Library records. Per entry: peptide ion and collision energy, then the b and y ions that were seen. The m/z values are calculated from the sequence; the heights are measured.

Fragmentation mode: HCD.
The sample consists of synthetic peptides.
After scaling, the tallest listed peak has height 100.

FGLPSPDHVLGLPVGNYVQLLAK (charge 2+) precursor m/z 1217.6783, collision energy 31
mz[147.11]=8 y1
mz[205.10]=5 b2
mz[218.15]=20 y2
mz[318.18]=6 b3
mz[331.23]=26 y3
mz[415.23]=2 b4
mz[444.32]=24 y4
mz[502.27]=4 b5
mz[572.38]=22 y5
mz[665.86]=2 b13(2+)
mz[671.45]=10 y6
mz[714.35]=5 b7
mz[715.40]=4 b14(2+)
mz[743.91]=3 b15(2+)
mz[800.93]=15 b16(2+)
mz[834.51]=4 y7
mz[851.40]=23 b8
mz[861.01]=5 y16(2+)
mz[882.46]=40 b17(2+)
mz[931.99]=13 b18(2+)
mz[948.55]=2 y8
mz[950.47]=40 b9
mz[967.05]=14 y18(2+)
mz[996.02]=16 b19(2+)
mz[1005.57]=15 y9
mz[1052.56]=17 b20(2+)
mz[1059.09]=34 y20(2+)
mz[1063.56]=33 b10
mz[1104.64]=2 y10
mz[1109.11]=2 b21(2+)
mz[1115.63]=10 y21(2+)
mz[1120.58]=20 b11
mz[1144.14]=4 y22(2+)
mz[1144.63]=5 b22(2+)
mz[1201.69]=75 y11
mz[1233.66]=100 b12
mz[1314.78]=8 y12
mz[1371.80]=29 y13
mz[1429.78]=17 b14
mz[1484.88]=29 y14
mz[1486.81]=6 b15
mz[1583.95]=8 y15
mz[1600.85]=6 b16
mz[1721.01]=6 y16
mz[1763.91]=7 b17
mz[1836.04]=2 y17
mz[1862.98]=8 b18
mz[1933.09]=3 y18
mz[1991.04]=4 b19

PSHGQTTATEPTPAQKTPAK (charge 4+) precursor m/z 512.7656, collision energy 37
mz[147.11]=22 y1
mz[185.09]=15 b2
mz[218.15]=7 y2
mz[254.12]=14 b5(2+)
mz[304.64]=6 b6(2+)
mz[315.20]=42 y3
mz[322.15]=6 b3
mz[355.17]=9 b7(2+)
mz[372.22]=4 y7(2+)
mz[379.17]=6 b4
mz[390.69]=4 b8(2+)
mz[416.25]=22 y4
mz[420.75]=100 y8(2+)
mz[441.21]=5 b9(2+)
mz[471.27]=11 y9(2+)
mz[505.73]=4 b10(2+)
mz[507.23]=24 b5
mz[519.80]=37 y10(2+)
mz[544.35]=11 y5
mz[608.28]=17 b6
mz[634.85]=5 y12(2+)
mz[672.40]=14 y6
mz[709.33]=12 b7
mz[743.44]=19 y7
mz[780.36]=13 b8
mz[840.49]=92 y8
mz[941.54]=9 y9
mz[1010.45]=5 b10
mz[1038.59]=22 y10

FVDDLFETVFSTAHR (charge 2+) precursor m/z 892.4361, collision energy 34
mz[175.12]=42 y1
mz[247.14]=43 b2
mz[312.18]=17 y2
mz[362.17]=23 b3
mz[383.21]=17 y3
mz[477.20]=52 b4
mz[484.26]=16 y4
mz[571.29]=38 y5
mz[590.28]=12 b5
mz[718.36]=68 y6
mz[737.35]=4 b6
mz[817.43]=39 y7
mz[918.48]=79 y8
mz[1047.52]=94 y9
mz[1194.59]=100 y10
mz[1307.67]=19 y11
mz[1422.70]=12 y12
mz[1537.73]=29 y13

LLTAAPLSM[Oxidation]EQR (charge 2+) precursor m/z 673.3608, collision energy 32
mz[175.12]=4 y1
mz[227.18]=22 b2
mz[303.18]=5 y2
mz[328.22]=10 b3
mz[390.19]=1 y6(2+)
mz[399.26]=4 b4
mz[432.22]=2 y3
mz[438.72]=35 y7(2+)
mz[470.30]=5 b5
mz[474.23]=11 y8(2+)
mz[560.28]=1 y10(2+)
mz[567.35]=1 b6
mz[579.26]=2 y4
mz[666.29]=10 y5
mz[779.37]=5 y6
mz[876.42]=100 y7
mz[947.46]=20 y8
mz[1018.50]=12 y9
mz[1119.55]=19 y10
mz[1232.63]=1 y11

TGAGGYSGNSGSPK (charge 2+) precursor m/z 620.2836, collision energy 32
mz[147.11]=3 y1
mz[159.08]=79 b2
mz[230.11]=28 b3
mz[244.17]=37 y2
mz[287.14]=10 b4
mz[331.20]=7 y3
mz[344.16]=6 b5
mz[388.22]=7 y4
mz[448.71]=7 y9(2+)
mz[475.25]=10 y5
mz[505.73]=5 y11(2+)
mz[507.22]=5 b6
mz[541.25]=6 y12(2+)
mz[569.76]=5 y13(2+)
mz[589.29]=7 y6
mz[646.32]=41 y7
mz[733.35]=100 y8
mz[896.41]=36 y9
mz[953.43]=41 y10
mz[996.40]=2 b12
mz[1010.45]=85 y11
mz[1081.49]=17 y12
mz[1138.51]=5 y13

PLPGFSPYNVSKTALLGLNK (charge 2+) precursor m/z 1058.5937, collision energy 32
mz[147.11]=4 y1
mz[211.14]=15 b2
mz[261.16]=23 y2
mz[365.22]=3 b4
mz[374.24]=5 y3
mz[431.26]=30 y4
mz[512.29]=4 b5
mz[544.35]=14 y5
mz[599.32]=8 b6
mz[629.38]=1 y12(2+)
mz[644.34]=1 b12(2+)
mz[657.43]=8 y6
mz[710.91]=2 y13(2+)
mz[728.47]=8 y7
mz[759.44]=18 y14(2+)
mz[802.95]=12 y15(2+)
mz[829.51]=12 y8
mz[859.43]=1 b8
mz[876.49]=3 y16(2+)
mz[905.00]=5 y17(2+)
mz[953.53]=100 y18(2+)
mz[957.61]=7 y9
mz[973.48]=2 b9
mz[1010.07]=7 y19(2+)
mz[1044.64]=24 y10
mz[1072.55]=2 b10
mz[1143.71]=10 y11
mz[1159.58]=1 b11
mz[1257.75]=13 y12
mz[1420.82]=5 y13
mz[1459.76]=3 b14
mz[1517.87]=36 y14
mz[1604.90]=12 y15
mz[1685.93]=2 b16
mz[1808.99]=3 y17
mz[1906.04]=5 y18

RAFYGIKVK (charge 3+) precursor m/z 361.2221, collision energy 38
mz[147.11]=30 y1
mz[187.64]=1 y3(2+)
mz[188.11]=1 b3(2+)
mz[228.15]=79 b2
mz[244.18]=1 y4(2+)
mz[246.18]=28 y2
mz[272.69]=1 y5(2+)
mz[298.15]=1 b5(2+)
mz[374.28]=19 y3
mz[375.21]=100 b3
mz[468.28]=1 b8(2+)
mz[487.36]=3 y4
mz[538.28]=9 b4
mz[544.38]=7 y5
mz[595.30]=21 b5
mz[707.45]=1 y6
mz[708.38]=2 b6
mz[836.48]=1 b7

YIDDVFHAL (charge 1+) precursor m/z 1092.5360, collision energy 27
mz[340.20]=76 y3
mz[487.27]=39 y4
mz[507.21]=17 b4
mz[586.33]=10 y5
mz[606.28]=14 b5
mz[701.36]=17 y6
mz[753.35]=18 b6
mz[816.39]=13 y7
mz[890.40]=73 b7
mz[961.44]=100 b8